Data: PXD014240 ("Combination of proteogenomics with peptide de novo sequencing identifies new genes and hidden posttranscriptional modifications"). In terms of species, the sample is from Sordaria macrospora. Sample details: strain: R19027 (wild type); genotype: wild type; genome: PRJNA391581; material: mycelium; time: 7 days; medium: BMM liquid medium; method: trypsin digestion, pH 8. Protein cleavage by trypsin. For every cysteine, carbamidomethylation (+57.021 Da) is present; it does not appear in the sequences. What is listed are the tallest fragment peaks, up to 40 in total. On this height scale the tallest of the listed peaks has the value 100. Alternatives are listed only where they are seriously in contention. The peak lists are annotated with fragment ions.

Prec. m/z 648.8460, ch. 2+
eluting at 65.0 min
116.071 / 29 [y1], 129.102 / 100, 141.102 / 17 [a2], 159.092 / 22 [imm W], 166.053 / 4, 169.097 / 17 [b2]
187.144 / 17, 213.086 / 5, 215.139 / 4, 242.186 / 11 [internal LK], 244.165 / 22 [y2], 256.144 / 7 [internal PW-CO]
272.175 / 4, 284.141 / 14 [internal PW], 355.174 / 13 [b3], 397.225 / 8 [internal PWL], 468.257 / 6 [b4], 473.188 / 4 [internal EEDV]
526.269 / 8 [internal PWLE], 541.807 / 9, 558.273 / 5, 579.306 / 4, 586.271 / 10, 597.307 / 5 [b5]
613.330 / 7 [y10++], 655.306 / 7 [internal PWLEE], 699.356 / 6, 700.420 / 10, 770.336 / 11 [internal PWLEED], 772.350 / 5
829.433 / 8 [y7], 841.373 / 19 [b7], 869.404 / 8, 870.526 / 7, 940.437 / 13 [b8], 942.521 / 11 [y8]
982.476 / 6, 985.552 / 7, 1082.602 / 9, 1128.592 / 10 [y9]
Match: APWLEEDVLKP (secure)
Mods: none
Formula: C61H93N13O18
Calculated monoisotopic mass: 1295.6762 Da
Intensity explained: 55%
Backbone bonds with an ion: 9 of 10
Protein's organism: Sordaria macrospora
Neutral mass: 1295.677 Da
Order not fixed by the main ion series: E6-D7